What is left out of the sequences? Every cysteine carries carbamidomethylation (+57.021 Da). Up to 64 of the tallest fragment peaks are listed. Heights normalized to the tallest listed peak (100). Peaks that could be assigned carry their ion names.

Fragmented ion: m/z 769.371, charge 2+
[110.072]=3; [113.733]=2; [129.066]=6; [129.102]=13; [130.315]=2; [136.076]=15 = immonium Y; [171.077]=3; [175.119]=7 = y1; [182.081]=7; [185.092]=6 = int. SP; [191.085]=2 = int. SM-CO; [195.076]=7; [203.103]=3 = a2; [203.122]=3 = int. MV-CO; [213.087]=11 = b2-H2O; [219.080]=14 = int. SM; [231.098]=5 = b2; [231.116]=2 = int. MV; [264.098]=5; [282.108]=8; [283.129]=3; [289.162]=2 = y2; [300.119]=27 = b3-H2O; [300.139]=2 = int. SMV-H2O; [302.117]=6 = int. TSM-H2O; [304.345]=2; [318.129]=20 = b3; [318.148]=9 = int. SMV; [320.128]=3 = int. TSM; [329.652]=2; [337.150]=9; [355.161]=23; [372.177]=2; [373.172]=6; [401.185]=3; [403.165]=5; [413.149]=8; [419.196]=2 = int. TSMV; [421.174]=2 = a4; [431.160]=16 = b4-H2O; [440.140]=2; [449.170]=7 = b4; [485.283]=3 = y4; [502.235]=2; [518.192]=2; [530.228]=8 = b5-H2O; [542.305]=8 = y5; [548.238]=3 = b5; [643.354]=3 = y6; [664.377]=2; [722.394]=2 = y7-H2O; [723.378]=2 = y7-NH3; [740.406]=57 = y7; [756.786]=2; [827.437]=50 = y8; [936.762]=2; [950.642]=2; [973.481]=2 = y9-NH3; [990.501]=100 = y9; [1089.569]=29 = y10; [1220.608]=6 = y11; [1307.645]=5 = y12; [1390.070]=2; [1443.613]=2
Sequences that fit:
* ETSMVYSPTGPVNR | 99%
Molecular formula: C65H104N18O23S
Matched intensity: 77%
Bond coverage: 11 of 13
Measured neutral mass: 1536.727 Da
Stretches of unproven order: E1-T2, P11-V12

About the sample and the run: Digest: trypsin. Analysis was carried out on Q Exactive.